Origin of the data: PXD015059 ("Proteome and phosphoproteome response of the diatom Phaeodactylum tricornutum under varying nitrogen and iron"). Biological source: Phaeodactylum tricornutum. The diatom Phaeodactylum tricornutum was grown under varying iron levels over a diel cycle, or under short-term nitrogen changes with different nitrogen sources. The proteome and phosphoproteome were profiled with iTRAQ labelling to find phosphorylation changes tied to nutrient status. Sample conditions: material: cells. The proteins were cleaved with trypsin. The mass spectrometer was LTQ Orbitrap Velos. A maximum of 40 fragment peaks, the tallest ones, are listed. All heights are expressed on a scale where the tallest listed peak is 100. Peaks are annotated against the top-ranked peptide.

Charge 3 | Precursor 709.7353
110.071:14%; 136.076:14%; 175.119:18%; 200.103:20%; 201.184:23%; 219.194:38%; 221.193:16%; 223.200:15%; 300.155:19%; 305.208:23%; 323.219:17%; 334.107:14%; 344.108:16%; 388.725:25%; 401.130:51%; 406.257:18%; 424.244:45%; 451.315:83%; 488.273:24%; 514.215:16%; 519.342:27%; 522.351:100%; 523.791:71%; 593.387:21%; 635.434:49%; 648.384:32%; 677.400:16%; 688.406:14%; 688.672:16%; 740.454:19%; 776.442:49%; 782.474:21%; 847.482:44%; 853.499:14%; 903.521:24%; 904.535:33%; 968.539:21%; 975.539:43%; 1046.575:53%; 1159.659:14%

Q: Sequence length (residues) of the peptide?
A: The peptide is 14 residues long.

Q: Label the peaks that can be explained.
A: 200.103 -> internal QA, 300.155 -> internal ALD, 334.107 -> internal DAM[Oxidation], 406.257 -> b1, 451.315 -> y1, 519.342 -> b2, 522.351 -> y2, 635.434 -> y3, 648.384 -> b3, 776.442 -> b4, 782.474 -> y4, 847.482 -> b5, 853.499 -> y5, 904.535 -> y6-CH4SO, 968.539 -> y6, 975.539 -> b6, 1046.575 -> b7, 1159.659 -> b8

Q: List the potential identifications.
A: {"[iTRAQ8plex]-TLQ[Deamidated]QAQALDAM[Oxidation]LAK[iTRAQ8plex]": "98%"}

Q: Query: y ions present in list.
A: y1, y2, y3, y4, y5 and y6.

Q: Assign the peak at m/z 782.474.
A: The signal at m/z 782.474 corresponds to y4, namely the last 4 residues (MLAK), charge 1+.